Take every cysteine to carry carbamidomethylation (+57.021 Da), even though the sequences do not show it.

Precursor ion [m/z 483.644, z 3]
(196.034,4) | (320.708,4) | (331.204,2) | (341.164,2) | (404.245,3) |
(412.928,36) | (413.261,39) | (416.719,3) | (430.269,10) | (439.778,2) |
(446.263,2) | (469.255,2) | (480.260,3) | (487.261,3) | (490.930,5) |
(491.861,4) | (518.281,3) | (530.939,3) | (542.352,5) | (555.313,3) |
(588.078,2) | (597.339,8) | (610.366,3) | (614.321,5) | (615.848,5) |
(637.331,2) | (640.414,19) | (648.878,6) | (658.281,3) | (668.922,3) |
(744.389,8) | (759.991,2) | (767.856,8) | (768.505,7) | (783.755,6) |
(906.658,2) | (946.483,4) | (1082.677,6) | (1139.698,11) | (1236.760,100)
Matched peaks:
  331.204 y3+
  430.269 y4+
  640.414 y6+
  320.708 y6++
  768.505 y7+
  1082.677 y9+
  1139.698 y10+
  1236.760 y11+
  610.366 y11-NH3++
  469.255 internal PGWK
Top candidate: LVPGWKKPIVVGR (confident)
Modified residues: none
Elemental formula: C70H117N19O14
Theoretical neutral mass: 1447.9027 Da
Share of listed intensity explained: 47%
Bond coverage: 7 of 12
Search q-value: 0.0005
Measured neutral mass: 1447.910 Da

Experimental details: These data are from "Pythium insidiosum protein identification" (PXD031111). Sample from Pythium sp. PV So7. Sample details: strain: Pi-S; material: cell-free culture filtrate; medium: Sabouraud dextrose broth; time: 7 days; treatment: 37 °C (body temperature). The digest was prepared with trypsin. The spectra were recorded on Bruker Daltonics micrOTOF series.